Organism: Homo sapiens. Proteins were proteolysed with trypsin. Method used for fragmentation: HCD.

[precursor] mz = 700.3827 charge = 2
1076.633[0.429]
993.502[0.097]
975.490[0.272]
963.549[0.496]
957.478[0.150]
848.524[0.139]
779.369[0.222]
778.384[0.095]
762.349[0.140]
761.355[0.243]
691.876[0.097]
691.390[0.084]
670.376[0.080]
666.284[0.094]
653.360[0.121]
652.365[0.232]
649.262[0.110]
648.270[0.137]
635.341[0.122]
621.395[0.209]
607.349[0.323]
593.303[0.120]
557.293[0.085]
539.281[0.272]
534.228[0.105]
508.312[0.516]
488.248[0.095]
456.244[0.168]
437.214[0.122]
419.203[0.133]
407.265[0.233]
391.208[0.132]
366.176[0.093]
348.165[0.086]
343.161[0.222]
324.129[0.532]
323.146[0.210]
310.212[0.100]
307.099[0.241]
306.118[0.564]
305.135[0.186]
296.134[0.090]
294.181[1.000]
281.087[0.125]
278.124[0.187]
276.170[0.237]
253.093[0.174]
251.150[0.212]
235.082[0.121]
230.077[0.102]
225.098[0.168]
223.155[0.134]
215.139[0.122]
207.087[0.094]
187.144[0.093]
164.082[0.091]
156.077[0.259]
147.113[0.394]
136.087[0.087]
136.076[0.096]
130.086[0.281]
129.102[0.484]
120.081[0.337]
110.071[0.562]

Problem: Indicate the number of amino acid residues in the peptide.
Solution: 12 residues.

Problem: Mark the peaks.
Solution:
- y1 +K, 147.113
- y2 +F, 294.181
- y3 +I, 407.265
- y4 +T, 508.312
- y5 +I, 621.395
- y7 +NI, 848.524
- y8 +D, 963.549
- y9 +L, 1076.633
- y10²⁺ +H, 607.349
- b3 +AN(deam)H, 324.129
- b4 +L, 437.214
- b6 +DN, 666.284
- b7 +I, 779.369
- b9 +IT, 993.502
- y1-H2O, 129.102
- y1-NH3, 130.086
- y2-H2O, 276.170
- b3-H2O, 306.118
- b3-NH3, 307.099
- b4-H2O, 419.203
- b5-H2O, 534.228
- b6-H2O, 648.270
- b6-NH3, 649.262
- b7-H2O, 761.355
- b9-H2O, 975.490
- b9-H2O²⁺, 488.248
- a3, 296.134
- internal IT-CO, 187.144
- internal IT, 215.139
- internal HL-CO, 223.155
- internal N(deam)H-CO, 225.098
- internal DN, 230.077
- internal HL, 251.150
- internal N(deam)H, 253.093
- internal LDN, 343.161
- internal N(deam)HL, 366.176
- internal LDNI, 456.244
- imm H, 110.071
- imm F, 120.081

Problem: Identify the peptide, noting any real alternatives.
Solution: AN(deam)HLDNIITIFK (high)

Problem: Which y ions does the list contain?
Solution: y1, y2, y3, y4, y5, y7, y8, y9 and y10.